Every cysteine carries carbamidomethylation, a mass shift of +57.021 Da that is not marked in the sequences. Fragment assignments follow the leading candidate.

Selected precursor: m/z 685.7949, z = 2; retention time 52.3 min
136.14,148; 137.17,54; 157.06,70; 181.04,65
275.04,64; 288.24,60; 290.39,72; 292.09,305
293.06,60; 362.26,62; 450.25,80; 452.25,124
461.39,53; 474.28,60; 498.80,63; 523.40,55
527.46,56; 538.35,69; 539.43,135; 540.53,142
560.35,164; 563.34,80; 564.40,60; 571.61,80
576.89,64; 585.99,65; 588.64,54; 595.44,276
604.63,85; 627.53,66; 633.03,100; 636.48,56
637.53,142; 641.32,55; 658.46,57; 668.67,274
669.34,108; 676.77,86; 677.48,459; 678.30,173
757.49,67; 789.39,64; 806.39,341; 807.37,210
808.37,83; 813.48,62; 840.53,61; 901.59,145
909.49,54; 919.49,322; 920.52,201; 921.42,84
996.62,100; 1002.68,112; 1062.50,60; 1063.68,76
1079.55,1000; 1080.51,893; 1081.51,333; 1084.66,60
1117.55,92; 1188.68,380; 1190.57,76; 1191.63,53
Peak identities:
- y3, 450.25
- y4, 563.34
- y6, 806.39
- y7, 919.49
- y8, 1079.55
- y8++, 540.53
- y9++, 604.63
- b2, 292.09
- b3, 452.25
- y1-H2O, 157.06
- y6-NH3, 789.39
- y8-NH3, 1062.50
- y9-NH3, 1190.57
- y9-H2O++, 595.44
- b2-NH3, 275.04
- p-H2O++, 676.77
- y6 iso1, 807.37
- y7 iso1, 920.52
- y9-NH3 iso1, 1191.63
Candidate sequences:
1. YQCLENLCDR, probability 99%
Modified residues: only the fixed ones; Bond coverage: 6 of 9; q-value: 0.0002; Taxon: Homo sapiens; Neutral mass: 1369.575 Da

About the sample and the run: Sample from Homo sapiens. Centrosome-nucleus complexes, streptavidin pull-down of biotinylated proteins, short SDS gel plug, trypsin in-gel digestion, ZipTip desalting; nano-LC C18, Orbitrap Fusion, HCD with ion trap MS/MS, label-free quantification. Experimental condition: strain: HEK293 Flp-In T-REx; material: centrosome-nucleus complexes; extract: streptavidin pull-down (BioID). Protease: trypsin. The measurements used Orbitrap Fusion as the mass spectrometer and CID for fragmentation. Fragment tolerance: 0.5 m/z.